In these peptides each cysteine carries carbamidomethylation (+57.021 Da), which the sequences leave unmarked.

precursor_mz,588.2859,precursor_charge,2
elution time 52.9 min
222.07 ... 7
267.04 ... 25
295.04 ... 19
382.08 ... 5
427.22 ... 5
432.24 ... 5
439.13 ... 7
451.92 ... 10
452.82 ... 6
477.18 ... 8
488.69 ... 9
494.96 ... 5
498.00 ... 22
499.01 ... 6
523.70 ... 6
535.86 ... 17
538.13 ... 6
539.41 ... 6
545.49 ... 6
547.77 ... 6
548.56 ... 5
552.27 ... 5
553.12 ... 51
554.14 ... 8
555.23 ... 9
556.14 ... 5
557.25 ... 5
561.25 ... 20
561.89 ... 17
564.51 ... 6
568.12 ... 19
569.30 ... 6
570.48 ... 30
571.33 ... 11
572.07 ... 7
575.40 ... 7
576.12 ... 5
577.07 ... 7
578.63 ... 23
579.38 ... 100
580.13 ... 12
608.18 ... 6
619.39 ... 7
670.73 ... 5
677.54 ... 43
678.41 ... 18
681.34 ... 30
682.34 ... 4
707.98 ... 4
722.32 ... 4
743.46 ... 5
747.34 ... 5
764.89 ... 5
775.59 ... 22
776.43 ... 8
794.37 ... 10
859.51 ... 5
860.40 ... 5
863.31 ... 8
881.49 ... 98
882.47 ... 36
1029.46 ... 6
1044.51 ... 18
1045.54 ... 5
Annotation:
| m/z | ion |
|---|---|
| 439.13 | y3 |
| 568.12 | y4 |
| 681.34 | y5 |
| 794.37 | y6 |
| 881.49 | y7 |
| 1044.51 | y8 |
| 295.04 | b2 |
| 382.08 | b3 |
| 608.18 | b5 |
| 1029.46 | b8 |
| 477.18 | b4-H2O |
| 267.04 | a2 |
| 579.38 | precursor-H2O^2+ |
| 569.30 | y4 13C |
| 682.34 | y5 13C |
| 882.47 | y7 13C |
| 1045.54 | y8 13C |
Hits:
1. MYSLIEEYK: secure
Mods: none; Monoisotopic mass: 1174.5580 Da; Intensity explained: 45%; Neutral mass: 1174.557 Da

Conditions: Proteins were proteolysed with trypsin. Dissociation method: CID. MS2 resolution: low (0.5 m/z tolerance).